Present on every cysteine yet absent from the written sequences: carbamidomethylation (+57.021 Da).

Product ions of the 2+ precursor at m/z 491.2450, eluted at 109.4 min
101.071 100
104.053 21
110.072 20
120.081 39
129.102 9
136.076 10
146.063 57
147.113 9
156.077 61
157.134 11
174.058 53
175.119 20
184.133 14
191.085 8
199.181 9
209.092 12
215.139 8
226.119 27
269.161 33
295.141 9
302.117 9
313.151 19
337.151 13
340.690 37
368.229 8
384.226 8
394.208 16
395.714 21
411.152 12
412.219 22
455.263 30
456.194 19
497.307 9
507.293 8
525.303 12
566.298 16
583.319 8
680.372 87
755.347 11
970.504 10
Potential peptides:
* (+42.01)-MQPQSVLH (0.99)
Calculated monoisotopic mass: 980.4750 Da
Mass error: +0.5 ppm
From protein: Delta-aminolevulinic acid dehydratase (ALAD, P13716)
Organism: Homo sapiens
Measured neutral mass: 980.475 Da
Residues the ladder does not order: none
Explained peaks: Imm-Q (101.071); Imm-M (104.053); Imm-H (110.072); a1 (146.063); y1 (156.077); b1 (174.058); int(QP) (226.119); y2 (269.161); int(PQS-H2O) (295.141); b2 (302.117); int(PQS) (313.151); y6(2+) (340.690); y3 (368.229); y7-H2O(2+) (395.714); int(PQSV) (412.219); y4 (455.263); int(PQSVL) (525.303); y5-NH3 (566.298); y5 (583.319); y6 (680.372)

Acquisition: Sample origin: Homo sapiens. Experimental condition: method: Q Exactive, LC-MS/MS. Fragmentation | HCD.